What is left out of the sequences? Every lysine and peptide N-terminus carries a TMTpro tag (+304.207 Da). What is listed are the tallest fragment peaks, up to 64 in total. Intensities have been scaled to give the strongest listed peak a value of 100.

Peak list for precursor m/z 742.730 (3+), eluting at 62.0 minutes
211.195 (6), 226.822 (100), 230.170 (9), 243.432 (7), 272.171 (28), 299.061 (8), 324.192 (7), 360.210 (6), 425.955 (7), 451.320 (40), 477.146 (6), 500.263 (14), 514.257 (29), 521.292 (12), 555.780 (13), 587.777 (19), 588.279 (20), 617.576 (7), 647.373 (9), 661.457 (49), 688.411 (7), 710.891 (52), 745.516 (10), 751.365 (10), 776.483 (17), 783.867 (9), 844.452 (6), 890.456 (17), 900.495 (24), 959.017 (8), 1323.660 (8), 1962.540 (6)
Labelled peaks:
y(1): 451.320
y(3): 661.457
y(4): 776.483
b(3): 647.373
b(5): 890.456
b(6)^2: 514.257
b(7)^2: 587.777
b(7)^2 iso1: 588.279
Matches: {"NIDNEHM(+15.99)YLDPIK": 0.99}
Modifications: oxidation on M7 | Chemical formula: C86[13C]14H158N20[15N]4O30S | Monoisotopic mass: 2225.1647 Da | Backbone bonds with an ion: 7 of 12 | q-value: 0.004 | Observed mass: 2225.168 Da | Residues the ladder does not order: N1-D3, N4-E5, Y8-L9, P11-I12

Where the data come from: The protease used was trypsin. Mass spectrometer used: Orbitrap Fusion Lumos.